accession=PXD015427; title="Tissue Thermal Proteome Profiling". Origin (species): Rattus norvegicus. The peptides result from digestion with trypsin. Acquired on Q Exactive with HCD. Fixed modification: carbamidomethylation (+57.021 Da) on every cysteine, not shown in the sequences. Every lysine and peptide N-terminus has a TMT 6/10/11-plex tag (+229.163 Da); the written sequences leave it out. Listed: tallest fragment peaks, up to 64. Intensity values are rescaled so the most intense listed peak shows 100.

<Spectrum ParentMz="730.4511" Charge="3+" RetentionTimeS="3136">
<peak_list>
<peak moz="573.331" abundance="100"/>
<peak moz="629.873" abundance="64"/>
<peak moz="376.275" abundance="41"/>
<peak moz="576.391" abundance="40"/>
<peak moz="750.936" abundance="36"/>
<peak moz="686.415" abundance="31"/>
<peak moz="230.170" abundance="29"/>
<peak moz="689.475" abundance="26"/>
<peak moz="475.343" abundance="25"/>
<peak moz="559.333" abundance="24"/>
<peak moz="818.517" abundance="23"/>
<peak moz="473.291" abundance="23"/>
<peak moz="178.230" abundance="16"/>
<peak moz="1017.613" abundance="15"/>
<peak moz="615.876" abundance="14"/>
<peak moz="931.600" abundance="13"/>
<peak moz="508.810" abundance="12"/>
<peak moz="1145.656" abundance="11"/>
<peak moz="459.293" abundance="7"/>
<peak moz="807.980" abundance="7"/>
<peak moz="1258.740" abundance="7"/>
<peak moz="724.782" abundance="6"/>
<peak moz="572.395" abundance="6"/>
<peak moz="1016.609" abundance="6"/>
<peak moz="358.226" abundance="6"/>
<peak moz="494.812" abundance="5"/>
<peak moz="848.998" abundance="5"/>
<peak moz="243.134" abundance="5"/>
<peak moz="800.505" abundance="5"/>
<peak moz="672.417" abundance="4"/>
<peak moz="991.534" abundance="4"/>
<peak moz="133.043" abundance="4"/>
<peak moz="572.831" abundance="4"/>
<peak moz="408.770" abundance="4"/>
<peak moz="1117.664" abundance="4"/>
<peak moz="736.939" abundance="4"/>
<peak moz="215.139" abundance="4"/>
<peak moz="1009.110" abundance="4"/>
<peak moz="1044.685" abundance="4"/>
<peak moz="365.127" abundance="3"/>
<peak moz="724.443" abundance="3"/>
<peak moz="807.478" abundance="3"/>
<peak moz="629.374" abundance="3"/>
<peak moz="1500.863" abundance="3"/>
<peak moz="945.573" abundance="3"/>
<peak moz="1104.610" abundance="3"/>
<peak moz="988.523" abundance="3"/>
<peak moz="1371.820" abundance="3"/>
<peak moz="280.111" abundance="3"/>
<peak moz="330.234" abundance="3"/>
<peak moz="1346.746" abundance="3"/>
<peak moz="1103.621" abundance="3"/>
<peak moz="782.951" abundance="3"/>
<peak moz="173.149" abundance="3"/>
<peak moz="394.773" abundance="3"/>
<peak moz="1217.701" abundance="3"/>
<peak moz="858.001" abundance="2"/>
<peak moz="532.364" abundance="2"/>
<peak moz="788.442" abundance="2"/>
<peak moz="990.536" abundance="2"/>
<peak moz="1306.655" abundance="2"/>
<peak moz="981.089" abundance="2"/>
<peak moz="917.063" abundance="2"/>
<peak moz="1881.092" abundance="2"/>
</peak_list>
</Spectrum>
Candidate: QKTEAELLELTVK
Confidence: 0.99
Bonds covered: 11 of 12 | Neutral mass: 2188.331 Da | Order taken from the database: K2-T3
Peaks accounted for:
internal LT 215.139
intact tag 230.170
internal EL 243.134
a1 330.234
b1 358.226
y1 376.275
b3++ 408.770
b4++ 473.291
y2 475.343
b5++ 508.810
b6++ 573.331
y3 576.391
b7++ 629.873
b8++ 686.415
y4 689.475
prec-H2O+++ 724.443
prec-H2O+++ 13C 724.782
b9++ 750.936
y5-H2O 800.505
b10++ 807.478
y5 818.517
b11-H2O++ 848.998
b11++ 858.001
y6 931.600
b4 945.573
b5 1016.609
y7 1044.685
a6 1117.664
b6 1145.656
b7 1258.740
b8 1371.820
b9 1500.863